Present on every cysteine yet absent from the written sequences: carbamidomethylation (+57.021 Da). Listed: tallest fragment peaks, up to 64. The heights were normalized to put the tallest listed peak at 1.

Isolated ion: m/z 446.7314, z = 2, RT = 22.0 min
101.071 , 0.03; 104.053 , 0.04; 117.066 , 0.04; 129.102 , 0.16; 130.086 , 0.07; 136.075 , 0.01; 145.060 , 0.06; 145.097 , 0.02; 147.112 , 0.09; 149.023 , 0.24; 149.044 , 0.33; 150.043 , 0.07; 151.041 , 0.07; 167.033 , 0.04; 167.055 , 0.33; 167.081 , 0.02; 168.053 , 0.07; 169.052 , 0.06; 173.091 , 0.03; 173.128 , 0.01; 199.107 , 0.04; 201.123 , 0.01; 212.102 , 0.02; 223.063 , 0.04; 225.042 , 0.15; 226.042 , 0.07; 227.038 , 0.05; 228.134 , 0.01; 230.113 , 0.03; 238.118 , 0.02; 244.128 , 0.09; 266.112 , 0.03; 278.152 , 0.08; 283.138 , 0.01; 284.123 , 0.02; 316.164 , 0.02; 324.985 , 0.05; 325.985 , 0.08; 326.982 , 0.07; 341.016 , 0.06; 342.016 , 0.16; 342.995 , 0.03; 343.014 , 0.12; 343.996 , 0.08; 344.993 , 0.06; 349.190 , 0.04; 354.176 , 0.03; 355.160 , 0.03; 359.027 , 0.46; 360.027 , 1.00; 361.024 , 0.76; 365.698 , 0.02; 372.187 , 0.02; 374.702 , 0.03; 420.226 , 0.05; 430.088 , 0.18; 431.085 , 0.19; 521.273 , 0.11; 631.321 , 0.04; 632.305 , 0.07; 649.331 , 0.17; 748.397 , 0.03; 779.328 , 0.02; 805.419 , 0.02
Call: SGVQTAAMK - 0.99
PTMs: none; Formula: C36H65N11O13S; Monoisotopic mass: 891.4484 Da; Precursor mass error: -0.2 ppm; Intensity explained: 21%; Bonds covered: 8 of 8; Observed mass: 891.448 Da
Annotated peaks:
- 147.112: y1
- 278.152: y2
- 349.190: y3
- 420.226: y4
- 521.273: y5
- 649.331: y6
- 748.397: y7
- 374.702: y7++
- 805.419: y8
- 145.060: b2
- 244.128: b3
- 372.187: b4
- 129.102: y1-H2O
- 130.086: y1-NH3
- 631.321: y6-H2O
- 632.305: y6-NH3
- 316.164: y6-H2O++
- 365.698: y7-H2O++
- 354.176: b4-H2O
- 355.160: b4-NH3
- 117.066: a2
- 101.071: imm(Q)
- 104.053: imm(M)

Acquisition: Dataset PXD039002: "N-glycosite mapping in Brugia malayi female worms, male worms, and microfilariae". Sample origin: Brugia malayi. Experimental condition: material: whole worms; time: adult female; treatment: PNGase F deglycosylation in 18O water; extract: total tryptic peptides (no enrichment). For digestion, trypsin was used. Instrument and fragmentation method: Q Exactive, HCD.